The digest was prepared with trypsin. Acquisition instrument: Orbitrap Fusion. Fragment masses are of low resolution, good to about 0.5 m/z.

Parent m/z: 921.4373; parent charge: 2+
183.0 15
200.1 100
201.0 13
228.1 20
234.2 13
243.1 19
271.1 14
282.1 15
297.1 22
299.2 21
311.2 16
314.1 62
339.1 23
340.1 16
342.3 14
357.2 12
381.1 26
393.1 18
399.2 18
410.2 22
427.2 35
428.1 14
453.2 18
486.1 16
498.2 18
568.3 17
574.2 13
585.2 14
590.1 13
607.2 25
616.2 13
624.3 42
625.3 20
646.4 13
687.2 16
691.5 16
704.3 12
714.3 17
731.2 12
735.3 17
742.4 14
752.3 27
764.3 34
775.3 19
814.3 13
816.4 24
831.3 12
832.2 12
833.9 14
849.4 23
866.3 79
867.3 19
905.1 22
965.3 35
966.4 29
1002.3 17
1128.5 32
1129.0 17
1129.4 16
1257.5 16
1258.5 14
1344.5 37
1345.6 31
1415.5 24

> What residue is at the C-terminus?
Lysine, written K.

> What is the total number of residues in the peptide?
It contains 16 residues.

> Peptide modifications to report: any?
None to report.

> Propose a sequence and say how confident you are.
AQNLASEYVNQNEFSK
Confidence: very strong, 99%
Not ruled out: nothing close

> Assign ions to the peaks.
mz,ion
234.2,y2
381.1,y3
624.3,y5
752.3,y6
866.3,y7
965.3,y8
1128.5,y9
1257.5,y10
1344.5,y11
1415.5,y12
200.1,b2
314.1,b3
427.2,b4
498.2,b5
585.2,b6
714.3,b7
607.2,y5-NH3
735.3,y6-NH3
183.0,b2-NH3
297.1,b3-NH3
410.2,b4-NH3
568.3,b6-NH3
399.2,a4
849.4,a8 or y7-NH3
428.1,b4 iso1
625.3,y5 iso1
867.3,y7 iso1
1258.5,y10 iso1
1345.6,y11 iso1

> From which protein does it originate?
Peptidase M16-like (Tery_2773, Q110W8), residues 188 to 203.

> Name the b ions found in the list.
b2, b3, b4, b5, b6 and b7.